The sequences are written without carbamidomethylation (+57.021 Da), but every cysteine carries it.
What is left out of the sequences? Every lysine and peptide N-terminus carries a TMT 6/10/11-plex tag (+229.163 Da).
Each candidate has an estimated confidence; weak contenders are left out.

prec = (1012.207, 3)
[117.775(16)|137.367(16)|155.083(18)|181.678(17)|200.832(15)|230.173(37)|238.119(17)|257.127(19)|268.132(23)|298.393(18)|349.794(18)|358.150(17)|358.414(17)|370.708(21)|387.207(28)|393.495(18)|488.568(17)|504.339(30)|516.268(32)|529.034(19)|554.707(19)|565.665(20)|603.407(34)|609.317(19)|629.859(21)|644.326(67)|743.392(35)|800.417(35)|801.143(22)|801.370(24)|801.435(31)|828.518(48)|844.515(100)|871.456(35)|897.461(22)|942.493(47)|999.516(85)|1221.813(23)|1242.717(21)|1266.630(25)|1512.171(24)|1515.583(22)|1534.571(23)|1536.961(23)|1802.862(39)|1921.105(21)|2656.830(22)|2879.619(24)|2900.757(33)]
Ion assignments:
mz,ion
230.173,whole tag
257.127,internal-GAAG
268.132,internal-GPP[Oxidation]
504.339,y3
516.268,b3
603.407,y4
629.859,y11^2+
644.326,b5
743.392,b6
800.417,b7
844.515,y7
871.456,b8
942.493,b9
999.516,b10
1266.630,b13
Top candidate: GNDGAVGAAGPP[Oxidation]GPTGPTGPP[Oxidation]GFP[Oxidation]GAVGAK
How sure: 30%
Precursor neutral mass: 3033.599 Da

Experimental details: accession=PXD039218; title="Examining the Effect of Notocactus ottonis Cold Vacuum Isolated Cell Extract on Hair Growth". Skin proteins extracted, FASP trypsin digestion, TMT 10-plex labelling, basic pH reversed-phase stage-tip fractionation into 12 fractions, LC-MS/MS on Q Exactive. Experimental condition: organism: Mus musculus; material: skin; treatment: vehicle (propylene glycol, ethanol, water); time: 1 week; fraction: 4. The protease here was trypsin. Instrument used: Q Exactive. Fragmentation used: HCD.